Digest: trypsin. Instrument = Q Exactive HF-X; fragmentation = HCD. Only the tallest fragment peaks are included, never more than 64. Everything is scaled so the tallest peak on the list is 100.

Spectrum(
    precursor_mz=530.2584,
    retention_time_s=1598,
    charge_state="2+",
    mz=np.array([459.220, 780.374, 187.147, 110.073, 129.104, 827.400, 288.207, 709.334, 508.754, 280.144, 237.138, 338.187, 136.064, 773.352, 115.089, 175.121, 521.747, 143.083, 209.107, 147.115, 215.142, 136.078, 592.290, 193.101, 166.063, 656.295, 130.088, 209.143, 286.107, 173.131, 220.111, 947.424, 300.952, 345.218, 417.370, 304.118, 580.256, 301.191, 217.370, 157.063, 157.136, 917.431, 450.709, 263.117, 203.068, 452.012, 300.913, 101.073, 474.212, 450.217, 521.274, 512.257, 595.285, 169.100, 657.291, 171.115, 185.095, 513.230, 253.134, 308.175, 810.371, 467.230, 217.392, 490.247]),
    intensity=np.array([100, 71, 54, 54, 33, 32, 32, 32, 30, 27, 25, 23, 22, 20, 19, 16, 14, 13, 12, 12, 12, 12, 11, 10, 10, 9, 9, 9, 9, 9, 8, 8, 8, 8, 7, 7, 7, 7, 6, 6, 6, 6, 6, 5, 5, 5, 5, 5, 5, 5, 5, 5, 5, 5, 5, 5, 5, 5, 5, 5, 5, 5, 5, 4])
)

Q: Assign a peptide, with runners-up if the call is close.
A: [+43.0058]-VHANQEYR
Confidence in the match: good, 90%

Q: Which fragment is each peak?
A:
mz,ion
101.073,imm(Q)
110.073,imm(H)
115.089,a(1)+
136.078,imm(Y)
143.083,b(1)+
175.121,y(1)+
209.107,internal HA
280.144,b(2)+
338.187,y(2)+
450.217,y(7)-H2O++
450.709,y(7)-NH3++
459.220,y(7)++
467.230,y(3)+
521.747,parent-NH3++
595.285,y(4)+
709.334,y(5)+
780.374,y(6)+
917.431,y(7)+

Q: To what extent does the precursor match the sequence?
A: We calculate m/z 530.2520, so the error is +12.2 ppm.

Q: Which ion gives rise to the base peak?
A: You are looking at y(7)++ at m/z 459.220, which corresponds to the last 7 residues (HANQEYR), charge 2+.

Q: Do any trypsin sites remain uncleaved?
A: It has none.

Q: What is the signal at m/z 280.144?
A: The annotation at m/z 280.144 is b(2)+, which stands for the first 2 residues (VH), charge 1+.